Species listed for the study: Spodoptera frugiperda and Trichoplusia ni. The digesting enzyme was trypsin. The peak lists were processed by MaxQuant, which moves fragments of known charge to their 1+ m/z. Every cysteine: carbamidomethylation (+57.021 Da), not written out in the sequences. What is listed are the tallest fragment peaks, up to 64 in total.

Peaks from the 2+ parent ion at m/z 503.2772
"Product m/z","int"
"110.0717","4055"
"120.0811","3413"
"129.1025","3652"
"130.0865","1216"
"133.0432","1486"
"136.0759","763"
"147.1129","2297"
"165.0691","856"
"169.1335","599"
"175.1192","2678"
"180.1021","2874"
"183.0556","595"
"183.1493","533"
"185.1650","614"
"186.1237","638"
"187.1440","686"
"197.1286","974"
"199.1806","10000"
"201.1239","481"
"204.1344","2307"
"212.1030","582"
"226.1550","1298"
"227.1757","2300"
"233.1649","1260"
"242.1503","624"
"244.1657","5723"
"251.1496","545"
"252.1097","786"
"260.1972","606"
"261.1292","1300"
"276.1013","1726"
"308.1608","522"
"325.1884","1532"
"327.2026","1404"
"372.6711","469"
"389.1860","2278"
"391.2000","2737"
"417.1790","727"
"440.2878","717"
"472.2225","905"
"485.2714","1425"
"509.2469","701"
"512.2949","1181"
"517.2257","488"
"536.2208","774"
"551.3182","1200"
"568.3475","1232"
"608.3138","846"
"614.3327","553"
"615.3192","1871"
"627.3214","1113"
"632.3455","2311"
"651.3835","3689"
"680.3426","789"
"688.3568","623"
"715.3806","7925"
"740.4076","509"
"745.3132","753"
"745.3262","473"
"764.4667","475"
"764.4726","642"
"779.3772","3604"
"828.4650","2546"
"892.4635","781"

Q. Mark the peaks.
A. 199.1806 = a2 | 715.3806 = y6-CH4SO | 244.1657 = y2 | 129.1025 = y1-H2O | 779.3772 = y6 | 391.2000 = y3 | 828.4650 = y7-CH4SO | 632.3455 = y5 | 227.1757 = b2 | 147.1129 = y1 | 389.1860 = int LM(+15.99)Q | 615.3192 = y5-NH3 | 327.2026 = y3-CH4SO | 226.1550 = y2-H2O | 568.3475 = y5-CH4SO | 130.0865 = y1-NH3 | 892.4635 = y7 | 536.2208 = int M(+15.99)QLM(+15.99) | 440.2878 = y4-CH4SO | 308.1608 = y5-NH3²⁺

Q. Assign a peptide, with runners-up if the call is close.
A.
#1 LLM(+15.99)QLM(+15.99)PK (firm, 99%)

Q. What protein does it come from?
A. Mediator of RNA polymerase II transcription subunit 25 (LOC118277503, A0A9R0DG77, Spodoptera frugiperda), residues 390 to 397 (other genes whose proteins hold it: 2).